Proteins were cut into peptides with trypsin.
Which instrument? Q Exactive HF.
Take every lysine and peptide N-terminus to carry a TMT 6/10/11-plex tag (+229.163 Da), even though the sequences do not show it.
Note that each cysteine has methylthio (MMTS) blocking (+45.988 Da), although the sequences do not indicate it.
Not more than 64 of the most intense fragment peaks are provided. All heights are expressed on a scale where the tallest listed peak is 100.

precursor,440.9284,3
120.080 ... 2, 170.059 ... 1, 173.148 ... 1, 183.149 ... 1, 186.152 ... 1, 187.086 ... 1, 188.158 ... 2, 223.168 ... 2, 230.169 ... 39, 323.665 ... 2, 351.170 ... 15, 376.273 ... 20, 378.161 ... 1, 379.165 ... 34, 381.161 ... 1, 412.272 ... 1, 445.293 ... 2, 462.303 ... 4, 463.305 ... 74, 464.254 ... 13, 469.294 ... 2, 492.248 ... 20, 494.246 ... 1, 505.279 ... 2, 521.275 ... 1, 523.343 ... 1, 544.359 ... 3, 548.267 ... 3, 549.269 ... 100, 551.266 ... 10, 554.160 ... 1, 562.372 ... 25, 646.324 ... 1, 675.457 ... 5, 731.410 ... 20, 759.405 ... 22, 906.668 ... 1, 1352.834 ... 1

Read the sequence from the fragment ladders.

Charge 3+ and m/z 440.9284 put the neutral mass of the precursor at 1319.763 Da.

y ladder as read from the C-terminus, with water plus a proton (19.018) as the base:
y1 376.273: +357.255 = K(+229.16)
y2 463.305: +87.032 = S
y3 562.372: +99.067 = V
y4 675.457: +113.085 = L/I
Remaining mass between the last y ion and MH+: 645.31 = a gap (residues unknown)

From the N-terminus, the b series, with one proton (1.007) as its origin:
b1 379.165: +378.158 = C(+45.99) with the terminal +229.16
b2 492.248: +113.083 = L/I
b3 549.269: +57.021 = G
b4 646.324: +97.055 = P
b5 759.405: +113.081 = L/I
Last b ion to whole peptide (MH+, less water): 543.36 = perhaps K(+229.16) + W (order unknown)

The assignment is CLGPLVSK, and calculation gives its mass as 1319.771 Da. The steps do not tell L from I, so the letters chosen there are not shown by the ladders.

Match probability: 99%
Ion assignments:
230.169 whole tag
351.170 a1
376.273 y1
379.165 b1
445.293 y2-H2O
463.305 y2
464.254 a2
492.248 b2
521.275 a3
544.359 y3-H2O
549.269 b3
562.372 y3
646.324 b4
675.457 y4
731.410 a5
759.405 b5